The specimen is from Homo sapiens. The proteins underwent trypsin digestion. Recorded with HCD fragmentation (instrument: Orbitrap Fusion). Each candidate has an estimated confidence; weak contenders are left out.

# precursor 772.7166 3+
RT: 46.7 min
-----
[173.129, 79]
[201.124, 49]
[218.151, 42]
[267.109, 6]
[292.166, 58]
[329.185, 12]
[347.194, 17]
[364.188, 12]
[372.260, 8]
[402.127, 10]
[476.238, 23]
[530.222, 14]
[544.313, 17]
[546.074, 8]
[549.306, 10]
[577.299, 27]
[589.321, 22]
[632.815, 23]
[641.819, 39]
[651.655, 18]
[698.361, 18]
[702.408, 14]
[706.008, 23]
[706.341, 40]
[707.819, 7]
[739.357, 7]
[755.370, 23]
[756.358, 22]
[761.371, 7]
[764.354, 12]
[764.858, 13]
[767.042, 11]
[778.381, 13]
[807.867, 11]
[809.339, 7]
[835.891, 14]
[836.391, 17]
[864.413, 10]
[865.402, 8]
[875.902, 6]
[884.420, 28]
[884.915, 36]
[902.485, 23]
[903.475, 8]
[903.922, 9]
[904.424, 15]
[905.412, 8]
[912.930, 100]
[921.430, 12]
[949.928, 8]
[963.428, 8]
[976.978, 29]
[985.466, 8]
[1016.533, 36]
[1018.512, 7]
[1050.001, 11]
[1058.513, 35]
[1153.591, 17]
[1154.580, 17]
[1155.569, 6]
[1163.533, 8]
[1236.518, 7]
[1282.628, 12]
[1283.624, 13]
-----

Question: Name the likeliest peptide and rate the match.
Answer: TVYKGPN[+0.9840]C[+57.0215]IEHNEALLEEAK, probability 99%

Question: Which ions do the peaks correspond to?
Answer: a2 173.129, b2 201.124, y2 218.151, int. EH 267.109, int. YK 292.166, y3-H2O 329.185, y3 347.194, b3 364.188, y4 476.238, b5 549.306, y10^2 577.299, y5 589.321, y11-H2O^2 632.815, y11^2 641.819, y17^3 651.655, y12^2 698.361, y6 702.408, y18^3 706.008, y18^3+i 706.341, b12^2 707.819, p-NH3^3 767.042, y13^2 778.381, b14^2 807.867, y14^2 835.891, y14^2+i 836.391, b15^2 864.413, y15-NH3^2 875.902, y15^2 884.420, y15^2+i 884.915, y8 902.485, y16-H2O^2 903.922, y16-NH3^2 904.424, y16^2 912.930, b8 921.430, y17^2 976.978, b17^2 985.466, y9 1016.533, b18^2 1050.001, y18^2 1058.513, y10 1153.591, b10 1163.533, y11 1282.628, y11+i 1283.624